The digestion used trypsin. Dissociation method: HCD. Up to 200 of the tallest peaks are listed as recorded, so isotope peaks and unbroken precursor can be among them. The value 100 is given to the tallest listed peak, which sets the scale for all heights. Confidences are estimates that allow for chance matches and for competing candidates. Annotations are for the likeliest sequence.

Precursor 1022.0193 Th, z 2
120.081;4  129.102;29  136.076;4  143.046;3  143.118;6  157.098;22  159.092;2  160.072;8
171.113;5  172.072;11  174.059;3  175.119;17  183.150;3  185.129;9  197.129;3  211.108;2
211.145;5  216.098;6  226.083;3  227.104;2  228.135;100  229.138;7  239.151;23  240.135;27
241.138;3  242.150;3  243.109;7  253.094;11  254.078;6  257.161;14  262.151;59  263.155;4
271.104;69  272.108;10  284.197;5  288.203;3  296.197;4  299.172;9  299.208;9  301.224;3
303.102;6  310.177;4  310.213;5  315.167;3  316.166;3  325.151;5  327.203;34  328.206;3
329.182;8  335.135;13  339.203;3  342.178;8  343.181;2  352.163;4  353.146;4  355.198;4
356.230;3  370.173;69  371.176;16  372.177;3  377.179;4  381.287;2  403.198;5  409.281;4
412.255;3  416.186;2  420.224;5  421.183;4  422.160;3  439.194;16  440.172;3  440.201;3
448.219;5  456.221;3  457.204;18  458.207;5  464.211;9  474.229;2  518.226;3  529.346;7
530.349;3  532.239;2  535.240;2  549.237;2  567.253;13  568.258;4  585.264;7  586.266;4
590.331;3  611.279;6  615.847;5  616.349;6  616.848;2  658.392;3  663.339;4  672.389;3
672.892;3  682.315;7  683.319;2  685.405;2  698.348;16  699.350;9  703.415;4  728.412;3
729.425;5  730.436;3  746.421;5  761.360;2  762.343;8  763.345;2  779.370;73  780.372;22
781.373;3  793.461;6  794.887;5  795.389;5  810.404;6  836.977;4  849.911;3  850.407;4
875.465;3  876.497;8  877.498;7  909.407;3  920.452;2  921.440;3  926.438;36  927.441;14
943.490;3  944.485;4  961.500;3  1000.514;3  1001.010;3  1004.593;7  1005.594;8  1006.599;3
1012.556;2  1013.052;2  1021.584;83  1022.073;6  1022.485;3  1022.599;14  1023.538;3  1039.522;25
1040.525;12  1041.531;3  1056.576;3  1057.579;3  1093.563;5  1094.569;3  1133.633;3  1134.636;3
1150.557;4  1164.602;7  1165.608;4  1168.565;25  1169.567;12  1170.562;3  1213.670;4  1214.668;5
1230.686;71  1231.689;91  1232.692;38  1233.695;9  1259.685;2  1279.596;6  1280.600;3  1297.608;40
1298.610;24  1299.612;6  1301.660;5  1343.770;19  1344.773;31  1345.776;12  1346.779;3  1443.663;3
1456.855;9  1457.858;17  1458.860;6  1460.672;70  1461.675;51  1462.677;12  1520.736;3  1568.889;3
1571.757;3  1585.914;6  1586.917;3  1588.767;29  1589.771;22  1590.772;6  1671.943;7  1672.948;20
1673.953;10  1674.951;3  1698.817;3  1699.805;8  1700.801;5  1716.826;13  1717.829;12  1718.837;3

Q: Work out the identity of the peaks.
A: 175.12 is y1 +R | 262.15 is y2 +S | 377.18 is y3 +D | 464.21 is y4 +S | 611.28 is y5 +F | 682.32 is y6 +A | 779.37 is y7 +P | 926.44 is y8 +F | 1039.52 is y9 +L | 1168.57 is y10 +E | 1297.61 is y11 +E | 1460.67 is y12 +Y | 1588.77 is y13 +K | 794.89 is y13++ | 1716.83 is y14 +Q | 157.10 is b1 +[+43.0058]-L | 228.14 is b2 +A | 327.20 is b3 +V | 746.42 is b6 +QKY | 875.47 is b7 +E | 761.36 is y7-H2O | 762.34 is y7-NH3 | 909.41 is y8-NH3 | 1150.56 is y10-H2O | 1279.60 is y11-H2O | 1698.82 is y14-H2O | 1699.81 is y14-NH3 | 849.91 is y14-H2O++ | 850.41 is y14-NH3++ | 728.41 is b6-H2O | 129.10 is a1 | 299.21 is a3 | 143.12 is AV-CO internal | 171.11 is AV internal | 257.16 is QK internal | 299.17 is AVQ internal | 316.17 is FPA internal | 356.23 is VQK internal | 372.18 is EEL internal | 403.20 is PAFS internal | 420.22 is QKY internal | 518.23 is PAFSD internal | 535.24 is YEEL internal | 120.08 is imm F | 136.08 is imm Y | 229.14 is b2 iso1 | 263.16 is y2 iso1 | 328.21 is b3 iso1 | 683.32 is y6 iso1 | 763.35 is y7-NH3 iso1 | 780.37 is y7 iso1 | 781.37 is y7 iso2 | 795.39 is y13++ iso1 | 927.44 is y8 iso1 | 1040.53 is y9 iso1 | 1041.53 is y9 iso2 | 1169.57 is y10 iso1 | 1170.56 is y10 iso2 | 1280.60 is y11-H2O iso1 | 1298.61 is y11 iso1 | 1299.61 is y11 iso2 | 1461.68 is y12 iso1 | 1462.68 is y12 iso2 | 1589.77 is y13 iso1 | 1590.77 is y13 iso2 | 1700.80 is y14-NH3 iso1 | 1717.83 is y14 iso1 | 1718.84 is y14 iso2

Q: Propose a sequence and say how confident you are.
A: [+43.0058]-LAVQKYEELFPAFSDSR
P(correct): 99%

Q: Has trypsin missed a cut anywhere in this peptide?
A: 1 in total, after K5.

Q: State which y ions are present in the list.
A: y1, y2, y3, y4, y5, y6, y7, y8, y9, y10, y11, y12, y13 and y14.

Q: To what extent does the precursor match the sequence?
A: Calculated m/z 1022.0127 implies an error of +6.4 ppm.